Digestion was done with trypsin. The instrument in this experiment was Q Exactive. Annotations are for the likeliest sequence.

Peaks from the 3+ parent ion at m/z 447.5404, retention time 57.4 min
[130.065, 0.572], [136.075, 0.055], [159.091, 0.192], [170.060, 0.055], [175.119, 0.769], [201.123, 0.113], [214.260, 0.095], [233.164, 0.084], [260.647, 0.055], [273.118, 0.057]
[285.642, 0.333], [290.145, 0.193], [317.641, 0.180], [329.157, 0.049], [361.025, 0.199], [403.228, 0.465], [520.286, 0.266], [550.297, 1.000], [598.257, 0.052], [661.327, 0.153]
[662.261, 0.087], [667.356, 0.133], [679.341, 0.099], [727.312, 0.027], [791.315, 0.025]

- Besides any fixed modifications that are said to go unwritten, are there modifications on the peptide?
  Yes, it carries oxidation on M4.

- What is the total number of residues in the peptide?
  10 residues long.

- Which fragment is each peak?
  159.091: imm(W); 175.119: y1; 273.118: y2-NH3; 290.145: y2; 329.157: b3; 403.228: y3; 550.297: y4; 661.327: y5-H2O; 679.341: y5; 727.312: b6-CH4SO; 791.315: b6

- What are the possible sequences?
  GDRM(+15.99)WEFLDR (confidence 0.98)

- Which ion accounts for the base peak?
  m/z 550.297 is labelled y4, which refers to the last 4 residues (FLDR), charge 1+.